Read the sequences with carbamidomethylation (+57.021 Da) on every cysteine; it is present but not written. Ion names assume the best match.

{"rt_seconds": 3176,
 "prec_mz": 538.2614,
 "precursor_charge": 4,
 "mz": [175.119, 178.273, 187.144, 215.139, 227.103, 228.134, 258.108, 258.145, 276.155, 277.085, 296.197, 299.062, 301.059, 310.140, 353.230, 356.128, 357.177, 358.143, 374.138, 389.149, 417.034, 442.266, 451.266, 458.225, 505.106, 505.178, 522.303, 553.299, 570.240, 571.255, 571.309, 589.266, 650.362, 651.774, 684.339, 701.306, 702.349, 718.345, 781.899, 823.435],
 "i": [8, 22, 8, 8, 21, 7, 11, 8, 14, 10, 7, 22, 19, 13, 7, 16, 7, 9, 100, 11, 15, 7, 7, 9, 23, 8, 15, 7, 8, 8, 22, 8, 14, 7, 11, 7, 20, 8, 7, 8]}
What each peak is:
175.119	y1
451.266	y3
522.303	y4
650.362	y5
353.230	b3
570.240	b10(2+)
651.774	b11(2+)
701.306	b12(2+)
Candidates, best first: {"RPVM[+15.9949]SEAVNDYVVQAYIR and an aluminium ion in place of three protons (+23.958 Da), position not fixed by the fragments": "low, 40%"}

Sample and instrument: The sample was prepared from Saccharomyces cerevisiae. The sample: run type: fraction series; material: purified MCM2-7 double hexamer-Sld3/Sld7 protein complex; treatment: BS3 crosslinking; dose: 5 mM BS3; extract: tryptic peptides, size exclusion enriched crosslinked peptides; fraction: SEC fraction 9. Proteolysis was carried out with trypsin. MS instrument: Orbitrap Fusion Lumos.